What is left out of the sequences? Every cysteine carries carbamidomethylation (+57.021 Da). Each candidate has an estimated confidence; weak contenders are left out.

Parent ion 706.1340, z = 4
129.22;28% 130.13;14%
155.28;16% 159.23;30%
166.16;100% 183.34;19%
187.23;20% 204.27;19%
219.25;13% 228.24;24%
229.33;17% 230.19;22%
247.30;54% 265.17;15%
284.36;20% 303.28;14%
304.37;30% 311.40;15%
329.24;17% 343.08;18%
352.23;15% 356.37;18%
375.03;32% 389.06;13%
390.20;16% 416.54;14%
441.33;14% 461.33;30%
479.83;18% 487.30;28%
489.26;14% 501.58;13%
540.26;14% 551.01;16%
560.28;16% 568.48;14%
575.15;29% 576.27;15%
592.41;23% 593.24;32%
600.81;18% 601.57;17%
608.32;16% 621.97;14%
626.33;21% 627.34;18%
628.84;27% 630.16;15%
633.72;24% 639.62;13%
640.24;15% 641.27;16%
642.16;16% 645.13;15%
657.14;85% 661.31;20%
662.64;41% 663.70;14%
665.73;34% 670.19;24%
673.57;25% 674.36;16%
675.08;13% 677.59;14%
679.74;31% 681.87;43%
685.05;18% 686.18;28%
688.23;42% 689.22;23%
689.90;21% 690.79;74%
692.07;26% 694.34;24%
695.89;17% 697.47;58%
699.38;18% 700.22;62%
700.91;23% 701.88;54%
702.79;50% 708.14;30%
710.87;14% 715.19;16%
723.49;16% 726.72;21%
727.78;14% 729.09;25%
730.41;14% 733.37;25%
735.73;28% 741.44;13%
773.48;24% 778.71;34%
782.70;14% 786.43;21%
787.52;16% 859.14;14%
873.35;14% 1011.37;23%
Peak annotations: 204.27 -> y2 +GK, 303.28 -> y3 +V, 416.54 -> y4 +L, 487.30 -> y5 +A, 699.38 -> y7 +VL, 786.43 -> y8 +S, 657.14 -> y13²⁺, 247.30 -> b2 +VM[Oxidation], 304.37 -> b3 +G, 375.03 -> b4 +A, 679.74 -> b19³⁺, 129.22 -> y1-H2O, 219.25 -> a2, 701.88 -> parent-H2O⁴⁺
Sequence: VM[Oxidation]GALNTVVENLHDPDKVSSVLALVGK 99%
PTMs: oxidation on M2 | Elemental formula: C123H209N33O40S | Calculated mass: 2820.5055 Da | Precursor error: +0.5 ppm | Cleavages seen: 10 of 26 | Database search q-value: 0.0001 | Protein match: Cytoglobin (Cygb, Q9CX80) | Organism: Mus musculus | Observed mass: 2820.507 Da | Residues whose order the peaks leave open: V1-M2, L5-D14, P15-S19, V21-L22, G26-K27

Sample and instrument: Sample species: Mus musculus. The sample: material: retina; genotype: RhoP23H/WT heterozygous; health: retinitis pigmentosa model (autosomal dominant). The proteins were cleaved with trypsin. Instrument = Orbitrap Fusion Lumos; fragmentation = HCD. The fragment scans are low resolution (about ±0.5 m/z).